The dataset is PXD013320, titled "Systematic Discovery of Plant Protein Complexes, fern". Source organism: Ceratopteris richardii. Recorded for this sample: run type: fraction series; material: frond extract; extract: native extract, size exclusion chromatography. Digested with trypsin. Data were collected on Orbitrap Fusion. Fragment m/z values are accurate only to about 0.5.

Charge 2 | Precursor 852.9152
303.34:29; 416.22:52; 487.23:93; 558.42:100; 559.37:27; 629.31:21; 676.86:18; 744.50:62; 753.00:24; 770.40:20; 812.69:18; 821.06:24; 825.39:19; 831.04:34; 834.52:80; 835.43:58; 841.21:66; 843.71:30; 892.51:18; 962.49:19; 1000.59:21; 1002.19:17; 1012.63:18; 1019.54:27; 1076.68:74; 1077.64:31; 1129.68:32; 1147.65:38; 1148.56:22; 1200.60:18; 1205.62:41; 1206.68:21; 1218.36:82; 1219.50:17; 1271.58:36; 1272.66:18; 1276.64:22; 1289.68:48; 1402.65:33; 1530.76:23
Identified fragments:
303.34 y2 +QR
416.22 y3 +L
487.23 y4 +A
558.42 y5 +A
744.50 y7 +SV
962.49 y9 +AM[Oxidation]
1019.54 y10 +G
1076.68 y11 +G
1205.62 y12 +E
1276.64 y13 +A
753.00 y15 2+ +VE
629.31 b6
1147.65 b12
1218.36 b13 +A
1289.68 b14 +A
1402.65 b15 +L
1530.76 b16 +Q
1200.60 b13-H2O
1271.58 b14-H2O
843.71 prec-H2O 2+
559.37 y5 iso1
1077.64 y11 iso1
1148.56 b12 iso1
1206.68 y12 iso1
1219.50 b13 iso1
1272.66 b14-H2O iso1
Best candidate: EAVEAEGGAM[Oxidation]SVAALQR
Certainty: 0.99
Modifications: oxidation on M10
Molecular formula: C69H117N21O27S
Mass error: +0.6 ppm
Intensity explained: 69%
Bond coverage: 12 of 16
Protein's organism: Ceratopteris richardii